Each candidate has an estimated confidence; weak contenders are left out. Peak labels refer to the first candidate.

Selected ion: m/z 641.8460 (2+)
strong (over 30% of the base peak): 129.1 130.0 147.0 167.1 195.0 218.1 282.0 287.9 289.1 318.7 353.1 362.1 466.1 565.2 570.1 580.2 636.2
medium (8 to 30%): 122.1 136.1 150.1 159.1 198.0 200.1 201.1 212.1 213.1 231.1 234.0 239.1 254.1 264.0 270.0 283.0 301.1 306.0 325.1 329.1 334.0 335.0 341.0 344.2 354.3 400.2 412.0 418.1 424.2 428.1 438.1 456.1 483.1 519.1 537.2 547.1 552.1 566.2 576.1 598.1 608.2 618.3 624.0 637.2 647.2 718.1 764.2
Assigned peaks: 129.1 [y_1-H2O], 147.0 [y_1], 167.1 [a_2], 195.0 [b_2], 200.1 [y_2-H2O], 218.1 [y_2], 254.1 [a_3], 264.0 [b_3-H2O], 282.0 [b_3], 289.1 [y_3], 318.7 [b_7++], 325.1 [a_4], 335.0 [b_4-H2O], 353.1 [b_4], 400.2 [y_4-H2O or y_9-H2O++], 418.1 [y_4], 438.1 [a_5], 466.1 [b_5], 519.1 [y_5], 537.2 [a_6], 547.1 [b_6-H2O], 565.2 [b_6], 566.2 [b_6 isotope], 576.1 [y_6], 618.3 [b_7-H2O], 636.2 [b_7], 637.2 [b_7 isotope], 647.2 [y_7], 718.1 [y_8], 764.2 [b_9]
Likeliest peptide: HGSALVAAGTEAAK
How sure: 99%
PTMs: none; Chemical formula: C54H91N17O19; Precursor mass error: +7.6 ppm; Intensity explained: 58%; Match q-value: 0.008; From protein: Uncharacterized protein ORF123 (ORF123, F1D1E6); Protein positions: 33-46; Residues the ladder does not order: H1-G2

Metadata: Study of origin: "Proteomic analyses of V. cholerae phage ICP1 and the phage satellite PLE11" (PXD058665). Organisms in this study: Vibrio cholerae O1 biovar El Tor str. N16961 and Vibrio phage ICP1_2006_E. Sample details: strain: ICP1_2006_Dha_E deltaCRISPR deltacas2-3; material: purified ICP1 virions; genotype: PLE-negative host; treatment: infection with ICP1_2006_Dha_E deltaCRISPR deltacas2-3 at MOI 2.5. The proteins had been digested by trypsin. Instrument used: Orbitrap Fusion Lumos. Fragmentation used: HCD. Fragment m/z values are accurate only to about 0.5.